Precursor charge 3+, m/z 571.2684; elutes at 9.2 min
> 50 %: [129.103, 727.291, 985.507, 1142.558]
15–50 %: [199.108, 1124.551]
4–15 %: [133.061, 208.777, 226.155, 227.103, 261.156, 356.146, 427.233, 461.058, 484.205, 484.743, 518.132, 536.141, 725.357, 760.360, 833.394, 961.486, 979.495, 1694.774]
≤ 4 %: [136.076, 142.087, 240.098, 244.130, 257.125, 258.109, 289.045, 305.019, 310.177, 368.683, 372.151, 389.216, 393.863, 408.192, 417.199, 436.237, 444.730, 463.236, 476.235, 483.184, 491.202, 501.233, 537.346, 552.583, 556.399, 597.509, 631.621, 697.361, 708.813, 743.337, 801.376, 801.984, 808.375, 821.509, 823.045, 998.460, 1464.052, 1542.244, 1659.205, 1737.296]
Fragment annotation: {"133.061": "y1", "261.156": "y2", "389.216": "y4", "760.360": "y7", "444.730": "y8^2", "985.507": "y9", "227.103": "b2", "356.146": "b3", "484.205": "b4", "727.291": "b6", "244.130": "y2-17", "484.743": "y9-17^2", "199.108": "a2", "372.151": "internal QQD"}
Peptide call: PEEQQDPKQENGAKN 0.99
Modifications: none
Chemical formula: C69H110N22O29
Calculated mass: 1710.7809 Da
Intensity explained: 37%
Protein: CCR4-NOT transcription complex subunit 10 (CNOT10, Q9H9A5)
Organism: Homo sapiens
Neutral mass: 1710.783 Da
Stretches of unproven order: P1-E2, Q5-D6, Q9-N11, G12-A13

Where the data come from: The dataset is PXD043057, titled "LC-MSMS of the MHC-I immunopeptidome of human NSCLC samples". The sample material stems from Homo sapiens. Proteogenomic study of the MHC class I immunopeptidome of primary non-small cell lung cancer tumors, using sample-specific RNA-seq databases to identify MHC I-associated peptides and classify them as mutated or unmutated tumor antigens. All runs are tumor samples from individual patients, some injected twice, with no treatment or control groups. The sample: material: lung tumor tissue; clinical group: non-small cell lung carcinoma; extract: MHC class I immunoprecipitation (W6/32), eluted peptides. Digestion protocol: none (no protease). MS used: orbitrap.